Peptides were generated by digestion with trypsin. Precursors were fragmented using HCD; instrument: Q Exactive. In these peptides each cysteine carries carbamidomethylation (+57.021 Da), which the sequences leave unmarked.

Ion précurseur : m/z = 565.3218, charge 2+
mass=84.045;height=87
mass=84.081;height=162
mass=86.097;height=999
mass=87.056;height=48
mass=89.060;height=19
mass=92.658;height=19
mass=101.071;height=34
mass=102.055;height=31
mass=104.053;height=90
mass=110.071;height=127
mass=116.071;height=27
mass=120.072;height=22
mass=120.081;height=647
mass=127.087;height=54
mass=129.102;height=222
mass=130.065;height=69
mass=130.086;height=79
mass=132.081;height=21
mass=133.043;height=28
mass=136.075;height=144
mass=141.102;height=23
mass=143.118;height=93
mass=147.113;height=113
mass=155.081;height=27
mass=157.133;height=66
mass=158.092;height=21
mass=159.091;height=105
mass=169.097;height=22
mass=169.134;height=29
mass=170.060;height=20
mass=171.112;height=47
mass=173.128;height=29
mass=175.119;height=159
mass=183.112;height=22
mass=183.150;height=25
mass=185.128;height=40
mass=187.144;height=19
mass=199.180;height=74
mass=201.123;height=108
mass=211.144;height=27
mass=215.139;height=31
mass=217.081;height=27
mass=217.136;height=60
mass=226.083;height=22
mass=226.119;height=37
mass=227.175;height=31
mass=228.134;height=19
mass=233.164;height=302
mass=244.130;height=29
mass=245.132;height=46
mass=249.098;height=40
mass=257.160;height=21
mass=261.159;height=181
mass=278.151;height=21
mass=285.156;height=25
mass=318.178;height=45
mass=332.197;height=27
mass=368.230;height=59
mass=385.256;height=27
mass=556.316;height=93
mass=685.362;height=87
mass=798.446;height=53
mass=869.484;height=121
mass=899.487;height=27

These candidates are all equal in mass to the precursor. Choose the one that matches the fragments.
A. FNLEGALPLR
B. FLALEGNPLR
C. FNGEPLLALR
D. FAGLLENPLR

FLALEGNPLR, labeled B.

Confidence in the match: high, 99%
Peak labels:
immonium L/I	86.097
immonium F	120.081
a2	233.164
b2	261.159
y1	175.119
y8	869.484
y5	556.316
y6	685.362
immonium E-18	84.045
internal LA-28	157.133
y3-17	368.230
y7	798.446
immonium N	87.056
internal LA	185.128
immonium E	102.055
y3	385.256
b3	332.197
internal PL	211.144
internal PL-28	183.150
y1-17	158.092